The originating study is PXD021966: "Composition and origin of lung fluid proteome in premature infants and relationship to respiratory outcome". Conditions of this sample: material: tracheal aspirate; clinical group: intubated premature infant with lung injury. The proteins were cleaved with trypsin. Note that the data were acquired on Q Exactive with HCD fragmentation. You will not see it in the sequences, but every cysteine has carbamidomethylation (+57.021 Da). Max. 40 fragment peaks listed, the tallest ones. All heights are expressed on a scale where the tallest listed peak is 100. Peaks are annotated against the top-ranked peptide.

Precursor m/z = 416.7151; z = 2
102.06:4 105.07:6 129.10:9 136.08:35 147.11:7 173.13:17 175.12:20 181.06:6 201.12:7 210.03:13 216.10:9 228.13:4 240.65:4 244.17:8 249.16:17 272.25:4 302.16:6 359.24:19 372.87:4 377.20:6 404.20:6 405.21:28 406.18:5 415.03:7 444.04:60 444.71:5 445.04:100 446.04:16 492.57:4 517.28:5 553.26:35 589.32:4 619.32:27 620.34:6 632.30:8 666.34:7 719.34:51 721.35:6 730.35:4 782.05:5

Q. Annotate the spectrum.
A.
147.11 y1
244.17 y2
404.20 y3
517.28 y4
632.30 y5
719.34 y6
201.12 b2
129.10 y1-H2O
173.13 a2

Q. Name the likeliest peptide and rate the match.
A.
1) ISDICPK, 99%